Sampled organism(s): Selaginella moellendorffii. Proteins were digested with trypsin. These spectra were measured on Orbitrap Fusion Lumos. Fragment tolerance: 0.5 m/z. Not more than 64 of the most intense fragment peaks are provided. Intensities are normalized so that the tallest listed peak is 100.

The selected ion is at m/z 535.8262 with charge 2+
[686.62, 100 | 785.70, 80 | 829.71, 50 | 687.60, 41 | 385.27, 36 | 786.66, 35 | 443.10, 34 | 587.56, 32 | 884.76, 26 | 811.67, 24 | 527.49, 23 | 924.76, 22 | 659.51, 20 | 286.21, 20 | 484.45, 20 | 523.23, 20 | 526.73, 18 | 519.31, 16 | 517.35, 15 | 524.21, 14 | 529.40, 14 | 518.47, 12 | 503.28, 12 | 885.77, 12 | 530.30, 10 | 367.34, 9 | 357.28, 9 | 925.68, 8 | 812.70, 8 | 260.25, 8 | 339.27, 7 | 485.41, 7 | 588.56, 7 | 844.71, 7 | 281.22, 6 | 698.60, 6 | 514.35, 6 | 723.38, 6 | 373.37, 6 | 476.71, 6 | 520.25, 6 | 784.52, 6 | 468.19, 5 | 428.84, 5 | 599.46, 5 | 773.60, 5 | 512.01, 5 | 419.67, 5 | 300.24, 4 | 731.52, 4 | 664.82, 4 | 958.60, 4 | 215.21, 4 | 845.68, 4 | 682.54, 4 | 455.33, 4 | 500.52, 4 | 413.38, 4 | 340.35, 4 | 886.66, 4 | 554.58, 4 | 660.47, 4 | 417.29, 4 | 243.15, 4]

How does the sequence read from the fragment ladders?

From precursor m/z 535.8262 and charge 2+, the neutral mass comes to 1069.638 Da.

y series, read from the C-terminus, beginning at water plus a proton (19.018):
y2 260.25: +241.23 = a gap (could be K/Q + L/I, in either order)
y3 373.37: +113.12 = L/I
y5 587.56: +214.19 = a gap (could be D + V, or L/I + T, in either order)
y6 686.62: +99.06 = V
y7 785.70: +99.08 = V
y8 884.76: +99.06 = V
Remainder from the last y ion to MH+: 185.89 = a gap (could be W, or A + D, or E + G, or S + V, in either order)

b series, read from the N-terminus, starting from a proton (1.007):
b? 286.21: +285.20 = a gap (could be E + R, or V + W, in either order)
b? 385.27: +99.06 = V
b? 484.45: +99.18 = V
b? 599.46: +115.01 = D
b? 698.60: +99.14 = V
b? 811.67: +113.07 = L/I
b? 924.76: +113.09 = L/I
What is left from the last b ion to MH+ less water: 127.87 = K/Q

The steps fix [gap 185.89]VVVDVLL(K/Q), where a mass stands for residues that they leave open. L is written for L/I.

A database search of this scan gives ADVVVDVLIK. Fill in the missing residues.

185.89: AD, 186.064 by calculation
Total: 1069.638 Da calculated, 1069.638 Da from the precursor.

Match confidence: confident
Annotated peaks: 686.62 y6, 785.70 y7, 687.60 y6 M+1, 385.27 b4, 786.66 y7 M+1, 443.10 y8^2+, 587.56 y5, 884.76 y8, 811.67 b8, 924.76 b9, 286.21 b3, 484.45 b5, 885.77 y8 M+1, 367.34 b4-18, 357.28 a4, 925.68 b9 M+1, 812.70 b8 M+1, 260.25 y2, 485.41 b5 M+1, 588.56 y5 M+1, 698.60 b7, 373.37 y3, 599.46 b6, 500.52 y9^2+